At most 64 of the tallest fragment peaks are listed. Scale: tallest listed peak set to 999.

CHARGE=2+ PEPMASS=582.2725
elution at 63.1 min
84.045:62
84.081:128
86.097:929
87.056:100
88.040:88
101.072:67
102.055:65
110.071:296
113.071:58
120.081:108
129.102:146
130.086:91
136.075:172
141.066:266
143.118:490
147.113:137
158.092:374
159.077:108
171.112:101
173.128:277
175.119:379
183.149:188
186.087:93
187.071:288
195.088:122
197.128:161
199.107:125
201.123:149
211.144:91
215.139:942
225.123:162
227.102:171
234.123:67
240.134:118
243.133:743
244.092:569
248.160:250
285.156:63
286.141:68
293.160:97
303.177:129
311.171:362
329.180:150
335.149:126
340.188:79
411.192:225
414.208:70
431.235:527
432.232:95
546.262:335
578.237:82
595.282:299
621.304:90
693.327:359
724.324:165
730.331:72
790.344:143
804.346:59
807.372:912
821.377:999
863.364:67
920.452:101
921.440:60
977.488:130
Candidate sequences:
#1 ADGINFDQGAR, probability 90%
PTMs: none
Molecular formula: C48H74N16O18
Calculated monoisotopic mass: 1162.5367 Da
Bonds covered: 8 of 10
Protein match: fructokinase (LOC100814192, I1M561)
Protein's organism: Glycine max
Observed mass: 1162.530 Da
Order not fixed by the main ion series: A1-D2, G9-A10
Assigned peaks:
84.045:62 [imm. Q-NH3]
84.081:128 [?]
86.097:929 [imm. L/I]
87.056:100 [imm. N]
88.040:88 [imm. D]
101.072:67 [imm. Q]
102.055:65 [?]
110.071:296 [?]
113.071:58 [?]
120.081:108 [imm. F]
129.102:146 [?]
130.086:91 [?]
136.075:172 [?]
141.066:266 [?]
143.118:490 [?]
147.113:137 [?]
158.092:374 [y1-NH3]
159.077:108 [a2]
171.112:101 [?]
173.128:277 [?]
175.119:379 [y1]
183.149:188 [?]
186.087:93 [?]
187.071:288 [b2]
195.088:122 [?]
197.128:161 [?]
199.107:125 [?]
201.123:149 [?]
211.144:91 [?]
215.139:942 [?]
225.123:162 [?]
227.102:171 [?]
234.123:67 [?]
240.134:118 [?]
243.133:743 [?]
244.092:569 [b3]
248.160:250 [?]
285.156:63 [internal GIN]
286.141:68 [internal DGI]
293.160:97 [?]
303.177:129 [y3]
311.171:362 [?]
329.180:150 [?]
335.149:126 [?]
340.188:79 [?]
411.192:225 [?]
414.208:70 [y4-NH3]
431.235:527 [y4]
432.232:95 [?]
546.262:335 [y5]
578.237:82 [?]
595.282:299 [?]
621.304:90 [?]
693.327:359 [y6]
724.324:165 [?]
730.331:72 [?]
790.344:143 [y7-NH3]
804.346:59 [?]
807.372:912 [y7]
821.377:999 [?]
863.364:67 [?]
920.452:101 [y8]
921.440:60 [?]
977.488:130 [?]

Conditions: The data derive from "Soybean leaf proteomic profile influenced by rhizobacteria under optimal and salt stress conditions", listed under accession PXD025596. The sample was prepared from Glycine max. Sample details: material: leaf; setting: growth chamber, vermiculite; time: 28 days after planting. The digest was prepared with trypsin. Instrument used: Q Exactive HF.